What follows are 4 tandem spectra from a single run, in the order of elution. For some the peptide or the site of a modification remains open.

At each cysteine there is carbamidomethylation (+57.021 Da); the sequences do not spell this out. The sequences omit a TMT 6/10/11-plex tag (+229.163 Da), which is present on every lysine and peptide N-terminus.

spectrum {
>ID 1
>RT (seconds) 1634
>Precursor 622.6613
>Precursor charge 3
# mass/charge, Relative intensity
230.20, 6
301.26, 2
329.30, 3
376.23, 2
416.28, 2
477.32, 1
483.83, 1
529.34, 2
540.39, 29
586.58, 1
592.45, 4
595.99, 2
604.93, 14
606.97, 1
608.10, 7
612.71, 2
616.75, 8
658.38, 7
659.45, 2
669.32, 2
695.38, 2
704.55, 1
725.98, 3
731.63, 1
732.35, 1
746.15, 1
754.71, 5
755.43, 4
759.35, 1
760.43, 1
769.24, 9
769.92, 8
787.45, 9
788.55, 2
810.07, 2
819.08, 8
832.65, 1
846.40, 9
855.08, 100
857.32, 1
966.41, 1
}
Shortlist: unassigned

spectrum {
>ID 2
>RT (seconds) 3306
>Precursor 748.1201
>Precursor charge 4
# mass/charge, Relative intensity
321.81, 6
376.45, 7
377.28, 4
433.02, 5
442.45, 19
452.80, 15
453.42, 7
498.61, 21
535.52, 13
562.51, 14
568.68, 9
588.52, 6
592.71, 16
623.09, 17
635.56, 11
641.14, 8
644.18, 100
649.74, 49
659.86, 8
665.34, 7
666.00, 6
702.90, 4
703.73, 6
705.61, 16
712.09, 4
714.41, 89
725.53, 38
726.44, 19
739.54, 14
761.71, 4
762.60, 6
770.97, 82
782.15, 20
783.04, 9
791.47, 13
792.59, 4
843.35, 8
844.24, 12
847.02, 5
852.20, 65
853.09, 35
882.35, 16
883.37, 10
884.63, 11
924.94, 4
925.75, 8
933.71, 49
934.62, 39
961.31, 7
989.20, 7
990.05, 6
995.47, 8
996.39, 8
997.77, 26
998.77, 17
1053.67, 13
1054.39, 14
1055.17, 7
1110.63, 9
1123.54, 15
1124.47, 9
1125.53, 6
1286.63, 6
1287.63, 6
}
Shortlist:
1. EFESCIQYYLENN[+0.9840]WLQHEK [60%]
2. EFESCIQYYLEN[+0.9840]NWLQHEK [30%]
Interpreted peaks (best match):
y3++: 321.81
y1: 376.45
y5++: 442.45
y6++: 535.52
y11+++: 568.68
y12+++: 623.09
y8++: 649.74
y9++: 714.41
b9++: 725.53
y10++: 770.97
b10++: 782.15
y11++: 852.20
b5: 882.35
y12-H2O++: 924.94
y12++: 933.71
b6: 995.47
y14++ or b14++: 1054.39
b15++: 1110.63
b7: 1123.54
b7 13C: 1124.47
b8: 1286.63
b8 13C: 1287.63

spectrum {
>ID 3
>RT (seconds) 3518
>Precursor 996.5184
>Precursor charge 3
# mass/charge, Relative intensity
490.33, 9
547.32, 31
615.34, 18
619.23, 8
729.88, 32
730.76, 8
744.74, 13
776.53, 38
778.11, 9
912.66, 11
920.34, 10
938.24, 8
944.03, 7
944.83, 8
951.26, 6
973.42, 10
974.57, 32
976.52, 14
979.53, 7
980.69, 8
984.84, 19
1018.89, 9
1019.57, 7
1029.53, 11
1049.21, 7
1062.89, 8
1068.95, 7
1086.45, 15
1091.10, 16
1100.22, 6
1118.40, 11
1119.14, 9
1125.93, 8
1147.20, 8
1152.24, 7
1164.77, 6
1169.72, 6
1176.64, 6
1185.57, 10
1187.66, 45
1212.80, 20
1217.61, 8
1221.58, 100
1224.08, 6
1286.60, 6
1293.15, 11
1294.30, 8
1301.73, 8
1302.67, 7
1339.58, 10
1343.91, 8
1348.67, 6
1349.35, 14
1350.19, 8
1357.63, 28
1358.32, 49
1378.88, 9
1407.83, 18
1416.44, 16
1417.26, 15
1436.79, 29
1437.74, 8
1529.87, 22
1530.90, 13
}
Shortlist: no reliable match

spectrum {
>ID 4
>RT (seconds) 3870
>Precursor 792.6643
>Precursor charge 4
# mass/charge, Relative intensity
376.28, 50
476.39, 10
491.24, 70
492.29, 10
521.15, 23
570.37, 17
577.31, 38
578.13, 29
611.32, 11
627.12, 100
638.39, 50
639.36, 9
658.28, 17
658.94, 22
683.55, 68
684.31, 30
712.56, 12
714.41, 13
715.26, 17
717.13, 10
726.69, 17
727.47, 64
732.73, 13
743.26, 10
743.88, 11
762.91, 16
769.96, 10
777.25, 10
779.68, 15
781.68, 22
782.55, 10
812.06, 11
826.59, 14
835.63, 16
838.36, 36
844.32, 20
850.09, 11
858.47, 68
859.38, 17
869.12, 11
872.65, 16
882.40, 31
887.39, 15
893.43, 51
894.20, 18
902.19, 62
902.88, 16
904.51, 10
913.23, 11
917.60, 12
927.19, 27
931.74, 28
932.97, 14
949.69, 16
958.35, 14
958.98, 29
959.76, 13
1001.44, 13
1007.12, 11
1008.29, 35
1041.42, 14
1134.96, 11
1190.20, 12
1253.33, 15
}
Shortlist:
1. QLVLQTGALVLSDN[+0.9840]GICCIDEFDK [95%]
Interpreted peaks:
y1: 376.28
y2: 491.24
y2 13C: 492.29
b3: 570.37
b10++: 627.12
y3: 638.39
y3 13C: 639.36
y8++: 658.28
b4: 683.55
y12++: 858.47
y5: 882.40
y13++: 902.19
b16++: 927.19
y14++: 958.35
b17++: 1007.12
y15++: 1008.29

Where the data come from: Sample source (organism): Homo sapiens. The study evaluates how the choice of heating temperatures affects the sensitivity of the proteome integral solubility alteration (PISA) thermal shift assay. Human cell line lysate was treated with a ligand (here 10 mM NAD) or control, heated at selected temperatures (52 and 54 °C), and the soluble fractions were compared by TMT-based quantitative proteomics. Lysates reduced (TCEP), alkylated (iodoacetamide), SP3 on-bead Lys-C/trypsin digestion, TMT labelling, pooling, high-pH reversed-phase fractionation into 24 fractions; LC-MS/MS with FAIMS on Orbitrap Fusion. Conditions of this sample: material: cell line lysate. The peptides result from digestion with trypsin. The instrument in this experiment was Orbitrap Fusion; ions were fragmented by CID. Fragment masses are of low resolution, good to about 0.5 m/z.